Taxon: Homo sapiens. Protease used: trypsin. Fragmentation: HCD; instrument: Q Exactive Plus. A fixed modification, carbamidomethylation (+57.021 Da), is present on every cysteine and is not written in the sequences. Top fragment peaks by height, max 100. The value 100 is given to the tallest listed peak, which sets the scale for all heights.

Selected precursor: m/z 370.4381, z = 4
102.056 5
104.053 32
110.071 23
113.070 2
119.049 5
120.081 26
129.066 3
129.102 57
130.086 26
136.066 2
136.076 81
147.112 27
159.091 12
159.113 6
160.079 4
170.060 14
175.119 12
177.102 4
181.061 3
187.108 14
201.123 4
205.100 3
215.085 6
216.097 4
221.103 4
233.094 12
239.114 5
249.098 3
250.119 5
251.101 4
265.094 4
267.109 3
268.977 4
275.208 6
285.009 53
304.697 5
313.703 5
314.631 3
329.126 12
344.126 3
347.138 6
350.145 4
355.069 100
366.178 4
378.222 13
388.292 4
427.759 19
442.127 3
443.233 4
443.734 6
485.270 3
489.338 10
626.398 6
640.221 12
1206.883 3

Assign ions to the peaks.
| m/z | ion |
|---|---|
| 147.112 | y1 +K |
| 275.208 | y2 +K |
| 388.292 | y3 +I |
| 489.338 | y4 +T |
| 626.398 | y5 +H |
| 313.703 | y5++ |
| 378.222 | y6++ +E |
| 427.759 | y7++ +V |
| 485.270 | y8++ +D |
| 233.094 | b2 +MT |
| 347.138 | b3 +N |
| 129.102 | y1-H2O |
| 130.086 | y1-NH3 |
| 304.697 | y5-H2O++ |
| 215.085 | b2-H2O |
| 329.126 | b3-H2O |
| 205.100 | a2 |
| 366.178 | precursor-NH3++++ |
| 216.097 | int TN |
| 221.103 | int HT-H2O |
| 239.114 | int HT |
| 249.098 | int EH-H2O |
| 267.109 | int EH |
| 102.056 | E immonium |
| 104.053 | M immonium |
| 110.071 | H immonium |
| 136.076 | Y immonium |

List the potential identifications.
  MTNYDVEHTIKK (0.99)

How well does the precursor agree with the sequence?
Taking 370.4382 as the calculated m/z, the error equals -0.1 ppm.

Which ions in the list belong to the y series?
y1, y2, y3, y4, y5, y6, y7 and y8.

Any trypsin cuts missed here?
Yes, 1; the enzyme did not cut after K11.

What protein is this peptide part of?
Annexin A6 (ANXA6, P08133), residues 569 to 580.